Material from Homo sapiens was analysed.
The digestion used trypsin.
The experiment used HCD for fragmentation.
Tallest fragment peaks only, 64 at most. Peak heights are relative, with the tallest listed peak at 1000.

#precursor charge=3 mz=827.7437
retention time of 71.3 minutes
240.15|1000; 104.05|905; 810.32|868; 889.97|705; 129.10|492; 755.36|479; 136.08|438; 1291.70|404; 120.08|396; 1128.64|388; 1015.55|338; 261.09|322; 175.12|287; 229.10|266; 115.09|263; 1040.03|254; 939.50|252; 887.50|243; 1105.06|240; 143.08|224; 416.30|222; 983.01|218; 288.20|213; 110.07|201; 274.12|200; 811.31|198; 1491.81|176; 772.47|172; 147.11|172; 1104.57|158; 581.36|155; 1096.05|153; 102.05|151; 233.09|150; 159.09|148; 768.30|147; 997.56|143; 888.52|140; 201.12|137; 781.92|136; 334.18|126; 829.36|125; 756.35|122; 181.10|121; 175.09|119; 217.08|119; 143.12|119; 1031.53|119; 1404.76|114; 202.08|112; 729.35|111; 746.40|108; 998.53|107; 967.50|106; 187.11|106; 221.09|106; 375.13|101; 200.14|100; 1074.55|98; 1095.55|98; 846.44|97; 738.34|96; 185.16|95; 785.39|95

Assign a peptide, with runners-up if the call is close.
AAMENSVSEASLYLQDQLDKLR (confidence 0.90)

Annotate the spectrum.
102.05: imm(E), 104.05: imm(M), 115.09: a(2), 136.08: imm(Y), 143.08: b(2), 175.12: y(1), 187.11: internal-SV, 200.14: y(3)-NH3^2+, 201.12: internal-SL, 202.08: internal-NS, 217.08: internal-SE, 233.09: internal-ME-CO, 261.09: internal-ME, 274.12: b(3), 288.20: y(2), 375.13: internal-MEN, 416.30: y(3), 746.40: y(12)^2+, 781.92: y(13)^2+, 846.44: y(14)^2+, 887.50: y(7), 889.97: y(15)^2+, 939.50: y(16)^2+, 983.01: y(17)^2+, 998.53: y(8)-NH3, 1015.55: y(8), 1031.53: y(18)-NH3^2+, 1040.03: y(18)^2+, 1095.55: y(19)-H2O^2+, 1096.05: y(19)-NH3^2+, 1104.57: y(19)^2+, 1128.64: y(9), 1291.70: y(10), 1491.81: y(12)

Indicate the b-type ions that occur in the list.
b2 and b3.